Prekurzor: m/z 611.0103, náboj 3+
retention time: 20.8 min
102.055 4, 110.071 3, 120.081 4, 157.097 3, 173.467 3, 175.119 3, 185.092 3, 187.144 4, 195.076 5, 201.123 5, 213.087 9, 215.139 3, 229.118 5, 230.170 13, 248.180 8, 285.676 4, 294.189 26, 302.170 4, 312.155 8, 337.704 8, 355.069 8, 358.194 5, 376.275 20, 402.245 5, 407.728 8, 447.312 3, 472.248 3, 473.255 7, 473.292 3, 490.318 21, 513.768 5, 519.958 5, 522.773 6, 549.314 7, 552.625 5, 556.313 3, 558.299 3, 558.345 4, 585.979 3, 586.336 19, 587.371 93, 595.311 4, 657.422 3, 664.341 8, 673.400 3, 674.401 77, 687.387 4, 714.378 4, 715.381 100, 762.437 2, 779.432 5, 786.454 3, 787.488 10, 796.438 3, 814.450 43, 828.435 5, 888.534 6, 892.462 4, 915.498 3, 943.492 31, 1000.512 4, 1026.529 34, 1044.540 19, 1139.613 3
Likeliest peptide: [TMT6plex]-DAGLEVETISPNK[TMT6plex]
Match confidence: 99%
PTMs: a TMT 6/10/11-plex tag on the N-terminus and a TMT 6/10/11-plex tag on K13 | Formula: C74[13C]8H137N17[15N]2O27 | Calculated mass: 1830.0140 Da | Mass error: -2.7 ppm | Matched intensity: 79% | Cleavages seen: 10 of 12 | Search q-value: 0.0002 | Protein: Translation initiation factor eIF-2B alpha subunit-like protein (CTHT_0030610, G0S441) | Location: 44-56 | Taxon: Chaetomium thermophilum | Observed mass: 1830.009 Da
Annotation: y1 at 376.275, y2 at 490.318, y3 at 587.371, y3++ at 294.189, y4 at 674.401, y4++ at 337.704, y5 at 787.488, y6 at 888.534, b3 at 473.255, b4 at 586.336, b5 at 715.381, b6 at 814.450, b7 at 943.492, b8 at 1044.540, y2-NH3 at 473.292, y3-NH3++ at 285.676, b6-H2O at 796.438, b8-H2O at 1026.529, b9-H2O at 1139.613, a4 at 558.345, a5 at 687.387, a6 at 786.454, a7 at 915.498, int SP-CO at 157.097, int SP at 185.092, int TI-CO at 187.144, int IS at 201.123, int TI at 215.139, int EV at 229.118, int TIS at 302.170, imm E at 102.055, tag ion at 230.170

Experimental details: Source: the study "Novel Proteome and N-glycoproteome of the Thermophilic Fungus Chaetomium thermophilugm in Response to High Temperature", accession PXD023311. Species of origin: Thermochaetoides thermophila. Sample conditions: strain: CGMCC 3.17990; material: mycelium; medium: CCM medium; time: 3 days growth; temperature: 30, 50 and 55 °C mixed in one TMT set; fraction: 9. The protease used was trypsin. MS2 spectra: HCD, acquired on Q Exactive Plus.